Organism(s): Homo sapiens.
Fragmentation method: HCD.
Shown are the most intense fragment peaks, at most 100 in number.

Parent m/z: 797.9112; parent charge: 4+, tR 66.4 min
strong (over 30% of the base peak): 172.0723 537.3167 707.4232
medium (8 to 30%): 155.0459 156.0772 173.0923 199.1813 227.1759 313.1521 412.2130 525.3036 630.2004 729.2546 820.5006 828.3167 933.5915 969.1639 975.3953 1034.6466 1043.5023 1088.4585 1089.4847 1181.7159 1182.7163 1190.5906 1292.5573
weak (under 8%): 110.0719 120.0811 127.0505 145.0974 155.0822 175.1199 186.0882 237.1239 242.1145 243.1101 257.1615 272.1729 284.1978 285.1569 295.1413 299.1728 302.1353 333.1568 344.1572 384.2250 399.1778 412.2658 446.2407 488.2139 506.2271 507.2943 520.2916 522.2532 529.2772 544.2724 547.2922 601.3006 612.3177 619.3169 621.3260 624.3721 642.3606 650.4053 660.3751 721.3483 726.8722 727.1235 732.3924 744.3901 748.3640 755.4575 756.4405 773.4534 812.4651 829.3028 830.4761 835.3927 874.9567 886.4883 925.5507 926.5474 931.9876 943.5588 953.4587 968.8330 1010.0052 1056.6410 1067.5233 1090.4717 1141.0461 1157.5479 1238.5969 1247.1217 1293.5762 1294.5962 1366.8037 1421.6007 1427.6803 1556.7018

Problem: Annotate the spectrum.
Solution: y1 = 156.0772, y2 = 243.1101, y3 = 344.1572, y5 = 544.2724, y7 = 744.3901, y10 = 1043.5023, y10++ = 522.2532, y11 = 1157.5479, y12 = 1294.5962, y13++ = 721.3483, y14 = 1556.7018, y15++ = 835.3927, y17++ = 953.4587, y18++ = 1010.0052, y19++ = 1067.5233, y20++ = 1141.0461, y21++ = 1190.5906, y22++ = 1247.1217, y27+++ = 968.8330, y27++++ = 726.8722, b2 = 172.0723, b3 = 285.1569, y22-NH3++ = 1238.5969, b2-NH3 = 155.0459, a3 = 257.1615, PGS internal = 242.1145, AVL internal = 284.1978, PGSA internal = 313.1521, FHN internal = 399.1778, PGSAVL internal = 525.3036, imm. H = 110.0719, imm. F = 120.0811, y27++++ isotope = 727.1235

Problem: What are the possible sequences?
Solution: {"GNIPGSAVLVFDIHVIDFHNPSDSISITSH": "99%"}